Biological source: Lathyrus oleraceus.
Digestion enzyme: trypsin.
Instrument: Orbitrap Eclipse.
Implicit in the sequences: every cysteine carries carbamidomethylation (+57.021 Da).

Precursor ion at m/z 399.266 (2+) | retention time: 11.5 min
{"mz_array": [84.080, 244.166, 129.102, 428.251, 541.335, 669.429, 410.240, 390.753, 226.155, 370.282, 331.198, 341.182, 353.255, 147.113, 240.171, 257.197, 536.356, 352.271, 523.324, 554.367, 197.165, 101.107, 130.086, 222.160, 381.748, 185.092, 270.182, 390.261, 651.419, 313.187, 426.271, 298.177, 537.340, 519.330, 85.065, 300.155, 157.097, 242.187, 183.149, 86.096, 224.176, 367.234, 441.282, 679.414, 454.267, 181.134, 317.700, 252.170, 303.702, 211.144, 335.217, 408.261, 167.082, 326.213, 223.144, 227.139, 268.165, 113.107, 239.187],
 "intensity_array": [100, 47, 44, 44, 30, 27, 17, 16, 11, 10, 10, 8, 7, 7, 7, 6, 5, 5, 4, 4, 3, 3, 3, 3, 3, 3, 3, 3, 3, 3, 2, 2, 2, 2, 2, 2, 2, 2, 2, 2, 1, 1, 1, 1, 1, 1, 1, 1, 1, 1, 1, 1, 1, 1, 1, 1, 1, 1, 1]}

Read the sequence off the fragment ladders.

The 2+ precursor ion, m/z 399.266, has neutral mass 796.517 Da.

The y series is read from the C-terminus and starts from water plus a proton (19.018):
y1 147.113: +128.095 = K
y2 244.166: +97.053 = P
y3 331.198: +87.032 = S
y4 428.251: +97.053 = P
y5 541.335: +113.084 = L/I
y6 669.429: +128.094 = K
From: last y ion; to: whole peptide (MH+); difference: 128.10 = K

b series from the N-terminal end, starting value H+ (1.007):
b2 257.197: +256.190 = perhaps K + K
b3 370.282: +113.085 = L/I
b5 554.367: +184.085 = possibly P + S
b6 651.419: +97.052 = P
From: last b ion; to: whole peptide (MH+ - H2O); difference: 128.10 = K

The matched sequence, KKIPSPK, has a theoretical mass of 796.517 Da. These steps cannot tell L from I.

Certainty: 99%
Peak labels: {"immonium K-NH3": 84.080, "y2": 244.166, "y1-H2O": 129.102, "y4": 428.251, "y5": 541.335, "y6": 669.429, "y4-H2O": 410.240, "p-NH3(2+)": 390.753, "y2-H2O": 226.155, "b3": 370.282, "y3": 331.198, "b3-NH3": 353.255, "y1": 147.113, "b2-NH3": 240.171, "b2": 257.197, "b5-H2O": 536.356, "b3-H2O": 352.271, "y5-H2O": 523.324, "b5": 554.367, "a1": 101.107, "y1-NH3": 130.086, "int. PS": 185.092, "p-H2O(2+)": 390.261, "b6": 651.419, "y3-H2O": 313.187, "int. KIPS": 426.271, "int. IPS": 298.177, "b5-NH3": 537.340, "int. PS-CO": 157.097, "int. KI": 242.187, "int. IP-CO": 183.149, "immonium L/I": 86.096, "b6-NH3(2+)": 317.700, "int. IP": 211.144, "y6(2+)": 335.217, "int. PS-H2O": 167.082, "b6(2+)": 326.213, "y2-NH3": 227.139, "b2-H2O": 239.187}